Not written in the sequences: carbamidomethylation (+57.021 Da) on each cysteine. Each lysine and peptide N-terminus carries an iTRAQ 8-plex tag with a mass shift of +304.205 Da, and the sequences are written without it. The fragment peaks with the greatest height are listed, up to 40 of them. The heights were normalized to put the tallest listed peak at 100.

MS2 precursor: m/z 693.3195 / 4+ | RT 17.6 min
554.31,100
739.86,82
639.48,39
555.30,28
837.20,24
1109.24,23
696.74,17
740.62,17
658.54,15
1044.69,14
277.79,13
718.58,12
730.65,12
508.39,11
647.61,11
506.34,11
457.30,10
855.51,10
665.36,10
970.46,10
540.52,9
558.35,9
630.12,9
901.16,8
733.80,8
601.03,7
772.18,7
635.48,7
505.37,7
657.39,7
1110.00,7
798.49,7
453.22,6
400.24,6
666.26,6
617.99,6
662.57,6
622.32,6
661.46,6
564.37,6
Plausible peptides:
1. ARM[+15.9949]REDYDSVEQDGDEPGPQR | 0.99
Modifications: oxidation on M3
Elemental formula: C105[13C]7H176N35[15N]O44S
Intensity explained: 72%
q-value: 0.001
Protein match: RNA-binding protein 8A (Rbm8a, Q27W01)
Neutral mass: 2769.249 Da
Fragment assignments:
  400.24 y(3)
  457.30 y(4)
  554.31 y(5)
  277.79 y(5) 2+
  798.49 y(7)
  855.51 y(8)
  970.46 y(9)
  540.52 b(6) 2+
  837.20 b(11) 2+
  558.35 b(11) 3+
  901.16 b(12) 2+
  639.48 b(13) 3+
  658.54 b(14) 3+
  1044.69 b(15) 2+
  696.74 b(15) 3+
  1109.24 b(16) 2+
  739.86 b(16) 3+
  665.36 y(6)-H2O
  661.46 b(3)-H2O
  555.30 y(5) 13C

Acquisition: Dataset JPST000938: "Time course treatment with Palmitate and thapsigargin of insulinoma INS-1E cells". The origin of the sample is Rattus rattus. Sample conditions: material: INS-1E insulinoma cells; strain: INS-1E. Digested with trypsin. For these measurements the instrument was LTQ Orbitrap Velos and fragmentation was done by CID. Fragments were measured at unit resolution, so match them within 0.5 m/z.